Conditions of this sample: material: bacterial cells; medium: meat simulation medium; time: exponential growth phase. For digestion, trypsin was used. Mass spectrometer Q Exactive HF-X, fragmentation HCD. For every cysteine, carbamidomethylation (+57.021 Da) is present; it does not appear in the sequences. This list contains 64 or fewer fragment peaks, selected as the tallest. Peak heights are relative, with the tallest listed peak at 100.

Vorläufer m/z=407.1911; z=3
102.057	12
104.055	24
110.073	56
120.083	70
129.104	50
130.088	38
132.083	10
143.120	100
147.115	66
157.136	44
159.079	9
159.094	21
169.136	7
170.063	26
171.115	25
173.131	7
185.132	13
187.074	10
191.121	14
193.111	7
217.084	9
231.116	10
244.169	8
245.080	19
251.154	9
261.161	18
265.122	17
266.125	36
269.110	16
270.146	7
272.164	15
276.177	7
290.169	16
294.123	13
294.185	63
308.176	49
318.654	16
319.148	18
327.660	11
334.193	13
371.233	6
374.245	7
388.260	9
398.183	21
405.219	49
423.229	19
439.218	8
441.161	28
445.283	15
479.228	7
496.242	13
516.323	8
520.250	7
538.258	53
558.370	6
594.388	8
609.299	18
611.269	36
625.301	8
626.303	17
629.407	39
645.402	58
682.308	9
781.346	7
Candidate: GIHMGDADEFK
Confidence in the match: high
Mods: none; Elemental formula: C52H78N14O18S; Calculated monoisotopic mass: 1218.5339 Da; Precursor mass error: +14.4 ppm; Bonds covered: 9 of 10; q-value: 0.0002; Protein match: Ribonuclease R (rnr, A0A1D2JW07); Position in protein: 31-41; Taxon: Brochothrix thermosphacta; Order not shown by the fragments: G1-I2
What each peak is: a2 (143.120), Imm-F (120.083), y1 (147.115), y2 (294.185), Imm-H (110.073), y4 (538.258), y1-H2O (129.104), b3 (308.176), y3-H2O (405.219), y1-NH3 (130.088), b6 (611.269), internal HMGD (441.161), b2 (171.115), Imm-M (104.055), y3 (423.229), internal DE (245.080), y5 (609.299), internal HM (269.110), b5 (496.242), Imm-E (102.057), internal DA (187.074), internal DA-CO (159.079), internal DE-CO (217.084), internal IH (251.154), b7 (682.308), b4 (439.218), y2-H2O (276.177), y4-H2O (520.250), y7 (781.346)